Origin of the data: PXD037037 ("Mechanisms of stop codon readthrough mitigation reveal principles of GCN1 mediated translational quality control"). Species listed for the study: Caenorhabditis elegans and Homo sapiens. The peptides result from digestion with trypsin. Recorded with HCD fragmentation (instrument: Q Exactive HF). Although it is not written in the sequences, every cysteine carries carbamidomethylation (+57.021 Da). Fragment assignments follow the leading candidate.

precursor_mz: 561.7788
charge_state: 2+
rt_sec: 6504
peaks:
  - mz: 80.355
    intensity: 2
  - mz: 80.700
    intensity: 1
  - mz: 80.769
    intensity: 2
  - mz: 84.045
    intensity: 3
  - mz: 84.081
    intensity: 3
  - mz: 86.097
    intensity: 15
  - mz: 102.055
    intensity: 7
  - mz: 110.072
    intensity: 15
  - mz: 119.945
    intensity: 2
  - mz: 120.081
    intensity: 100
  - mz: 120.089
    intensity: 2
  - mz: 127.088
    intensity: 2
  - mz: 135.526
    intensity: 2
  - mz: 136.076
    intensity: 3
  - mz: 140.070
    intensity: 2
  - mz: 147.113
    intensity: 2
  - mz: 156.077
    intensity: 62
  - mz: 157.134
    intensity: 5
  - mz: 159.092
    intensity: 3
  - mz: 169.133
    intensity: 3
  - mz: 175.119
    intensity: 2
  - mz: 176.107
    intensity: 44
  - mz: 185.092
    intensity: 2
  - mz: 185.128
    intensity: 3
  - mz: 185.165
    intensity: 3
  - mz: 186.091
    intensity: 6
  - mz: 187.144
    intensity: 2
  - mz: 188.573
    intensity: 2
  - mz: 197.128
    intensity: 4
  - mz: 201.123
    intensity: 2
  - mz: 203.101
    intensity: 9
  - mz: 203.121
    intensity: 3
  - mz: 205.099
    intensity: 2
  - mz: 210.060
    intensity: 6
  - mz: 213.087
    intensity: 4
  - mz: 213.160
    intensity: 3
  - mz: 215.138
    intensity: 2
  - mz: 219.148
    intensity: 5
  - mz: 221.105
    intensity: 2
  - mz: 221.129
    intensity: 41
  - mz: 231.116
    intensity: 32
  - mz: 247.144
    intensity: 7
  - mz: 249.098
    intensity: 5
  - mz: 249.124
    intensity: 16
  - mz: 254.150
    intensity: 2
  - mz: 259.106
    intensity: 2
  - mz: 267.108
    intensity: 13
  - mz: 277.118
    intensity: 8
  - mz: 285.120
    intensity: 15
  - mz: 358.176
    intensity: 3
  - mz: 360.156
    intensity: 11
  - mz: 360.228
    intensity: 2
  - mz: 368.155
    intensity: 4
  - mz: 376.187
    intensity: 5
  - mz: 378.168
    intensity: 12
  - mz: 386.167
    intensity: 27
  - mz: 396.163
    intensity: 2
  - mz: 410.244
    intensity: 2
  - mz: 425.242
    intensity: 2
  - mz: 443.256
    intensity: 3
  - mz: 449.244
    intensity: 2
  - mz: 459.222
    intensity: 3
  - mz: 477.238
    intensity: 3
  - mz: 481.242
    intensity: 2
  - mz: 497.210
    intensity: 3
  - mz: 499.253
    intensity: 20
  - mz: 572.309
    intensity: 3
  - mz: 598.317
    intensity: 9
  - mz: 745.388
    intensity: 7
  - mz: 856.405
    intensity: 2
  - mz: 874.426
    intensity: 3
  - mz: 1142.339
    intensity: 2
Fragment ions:
84.045	imm E-H2O
86.097	imm L/I
102.055	imm E
110.072	imm H
120.081	imm F
156.077	y1
185.165	int VL-CO
187.144	int LT-CO
197.128	int LT-H2O
213.160	int VL
215.138	int LT
219.148	int FV-CO
221.129	a2
231.116	b2-H2O
247.144	int FV
249.124	b2
259.106	int EF-H2O
267.108	y2-H2O
277.118	int EF
285.120	y2
358.176	int EFV-H2O
360.156	b3-H2O
360.228	int FVL
368.155	y3-H2O
376.187	int EFV
378.168	b3
386.167	y3
477.238	int TEFV
481.242	y4-H2O
499.253	y4
598.317	y5
745.388	y6
874.426	y7
Top candidate: FTEFVLTEH
Confidence in the match: 0.99
Precursor error: +3.3 ppm
Protein match: Ras-associating domain-containing protein (lin-33, Q9TYQ5)
Protein's organism: Caenorhabditis elegans
Observed mass: 1121.543 Da
Cleavage: one end was not made by the enzyme
Residues the ladder does not order: F1-T2